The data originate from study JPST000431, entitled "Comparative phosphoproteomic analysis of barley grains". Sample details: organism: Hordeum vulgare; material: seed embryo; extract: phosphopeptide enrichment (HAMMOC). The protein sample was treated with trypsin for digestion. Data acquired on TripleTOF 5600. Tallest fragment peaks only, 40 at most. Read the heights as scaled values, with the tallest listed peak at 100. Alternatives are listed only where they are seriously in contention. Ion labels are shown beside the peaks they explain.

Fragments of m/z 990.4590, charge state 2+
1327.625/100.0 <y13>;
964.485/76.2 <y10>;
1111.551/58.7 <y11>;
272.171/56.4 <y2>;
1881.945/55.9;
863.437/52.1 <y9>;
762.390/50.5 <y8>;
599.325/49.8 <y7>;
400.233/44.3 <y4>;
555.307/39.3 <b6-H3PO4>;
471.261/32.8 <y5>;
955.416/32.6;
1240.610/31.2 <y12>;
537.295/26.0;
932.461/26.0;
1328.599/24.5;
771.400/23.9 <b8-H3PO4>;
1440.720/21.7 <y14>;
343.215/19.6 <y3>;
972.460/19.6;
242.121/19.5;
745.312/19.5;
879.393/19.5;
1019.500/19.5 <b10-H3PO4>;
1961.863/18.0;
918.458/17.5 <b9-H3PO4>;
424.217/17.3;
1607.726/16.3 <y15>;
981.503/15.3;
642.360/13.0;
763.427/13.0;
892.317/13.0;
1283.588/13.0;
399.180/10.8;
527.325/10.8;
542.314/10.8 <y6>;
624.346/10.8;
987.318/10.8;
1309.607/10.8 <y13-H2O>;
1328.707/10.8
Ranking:
- GTTLS(ph)LSEFTTYGAAGAPR, favoured, 70%
- GTT(ph)LSLSEFTTYGAAGAPR, outside chance, 25%
Positional isomers that this scan does not fully resolve.
Neutral mass: 1978.903 Da